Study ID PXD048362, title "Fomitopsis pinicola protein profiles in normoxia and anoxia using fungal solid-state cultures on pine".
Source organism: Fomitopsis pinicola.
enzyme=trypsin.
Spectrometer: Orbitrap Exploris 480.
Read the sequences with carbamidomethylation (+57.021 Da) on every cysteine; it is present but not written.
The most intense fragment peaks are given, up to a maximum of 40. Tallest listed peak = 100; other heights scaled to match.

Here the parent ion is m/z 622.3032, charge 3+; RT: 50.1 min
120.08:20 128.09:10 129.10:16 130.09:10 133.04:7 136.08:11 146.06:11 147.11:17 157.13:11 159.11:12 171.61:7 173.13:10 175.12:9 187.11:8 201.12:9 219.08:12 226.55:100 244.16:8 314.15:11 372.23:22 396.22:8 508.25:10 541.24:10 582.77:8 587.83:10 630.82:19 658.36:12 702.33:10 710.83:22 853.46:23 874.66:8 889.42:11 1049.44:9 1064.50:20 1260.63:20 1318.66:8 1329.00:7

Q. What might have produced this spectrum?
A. MSLICPVYEERDPQK (99%)

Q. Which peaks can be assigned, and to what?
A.
129.10	y1-H2O
130.09	y1-NH3
133.04	C(cam) immonium
136.08	Y immonium
147.11	y1
219.08	b2
314.15	b3-H2O
372.23	y3
630.82	y10^2
702.33	b6
710.83	y11^2
1064.50	y8
1260.63	y10

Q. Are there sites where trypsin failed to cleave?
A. Count: 1. Location: after R11.

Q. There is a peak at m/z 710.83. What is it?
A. The identity of the m/z 710.83 peak is y11^2: the last 11 residues (CPVYEERDPQK), charge 2+.

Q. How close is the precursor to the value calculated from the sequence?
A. Theoretical m/z = 622.3026, thus error = +1.0 ppm.